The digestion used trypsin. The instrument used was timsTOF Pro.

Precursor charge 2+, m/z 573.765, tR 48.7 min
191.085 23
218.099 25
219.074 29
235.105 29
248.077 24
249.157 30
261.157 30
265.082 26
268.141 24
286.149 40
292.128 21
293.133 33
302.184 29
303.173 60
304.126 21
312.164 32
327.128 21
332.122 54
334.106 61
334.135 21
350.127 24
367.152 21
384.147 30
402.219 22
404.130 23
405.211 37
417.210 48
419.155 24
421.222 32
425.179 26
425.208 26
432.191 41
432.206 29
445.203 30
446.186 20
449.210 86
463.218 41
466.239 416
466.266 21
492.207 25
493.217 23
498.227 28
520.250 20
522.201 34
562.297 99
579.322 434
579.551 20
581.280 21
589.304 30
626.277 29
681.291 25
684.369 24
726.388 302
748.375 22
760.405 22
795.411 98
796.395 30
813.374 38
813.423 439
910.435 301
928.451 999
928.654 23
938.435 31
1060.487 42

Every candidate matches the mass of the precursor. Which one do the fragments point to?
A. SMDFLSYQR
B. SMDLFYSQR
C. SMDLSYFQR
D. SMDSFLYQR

Selected: D, SMDSFLYQR.

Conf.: almost certain
Peak assignments: 928.451 y7, 813.423 y6, 579.322 y4, 466.239 y3, 726.388 y5, 910.435 y7-H2O, 562.297 y4-NH3, 795.411 y6-H2O, 449.210 y3-NH3, 334.106 b3, 303.173 y2, 463.218 internal-DSFL, 286.149 y2-NH3, 405.211 internal-LYQ, 261.157 internal-FL, 796.395 y6-NH3, 235.105 internal-SF, 681.291 b6, 191.085 a2, 292.128 internal-YQ